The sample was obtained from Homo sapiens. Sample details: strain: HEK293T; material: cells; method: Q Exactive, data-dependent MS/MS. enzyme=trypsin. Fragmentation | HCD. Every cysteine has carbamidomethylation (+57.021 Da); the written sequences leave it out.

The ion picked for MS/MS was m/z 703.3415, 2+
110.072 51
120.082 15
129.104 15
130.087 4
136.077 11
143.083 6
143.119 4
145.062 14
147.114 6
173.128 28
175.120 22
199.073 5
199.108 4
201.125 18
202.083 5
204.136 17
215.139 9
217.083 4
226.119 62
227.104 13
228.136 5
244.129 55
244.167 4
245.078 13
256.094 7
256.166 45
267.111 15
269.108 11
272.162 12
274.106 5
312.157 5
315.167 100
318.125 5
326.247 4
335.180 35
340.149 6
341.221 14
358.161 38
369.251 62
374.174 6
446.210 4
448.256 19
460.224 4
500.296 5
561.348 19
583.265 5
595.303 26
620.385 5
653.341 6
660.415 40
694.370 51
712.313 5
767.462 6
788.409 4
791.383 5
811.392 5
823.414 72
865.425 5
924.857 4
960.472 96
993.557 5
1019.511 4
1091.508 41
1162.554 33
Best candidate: [Carbamyl]-TVAMHEVFLCR [99%]
Chemical formula: C60H96N18O17S2
Calculated monoisotopic mass: 1404.6642 Da
Mass error: +3.0 ppm
From protein: Sorting nexin-6 (SNX6, Q9UNH7)
Residues: 140-150
Protein's organism: Homo sapiens
Order taken from the database: F8-C10
Assigned peaks: 175.120 y1, 595.303 y4, 694.370 y5, 823.414 y6, 960.472 y7, 1091.508 y8, 1162.554 y9, 145.062 b1, 244.129 b2, 315.167 b3, 446.210 b4, 583.265 b5, 712.313 b6, 318.125 y2-17, 226.119 b2-18, 267.111 internal HE, 269.108 internal MH, 110.072 imm H, 120.082 imm F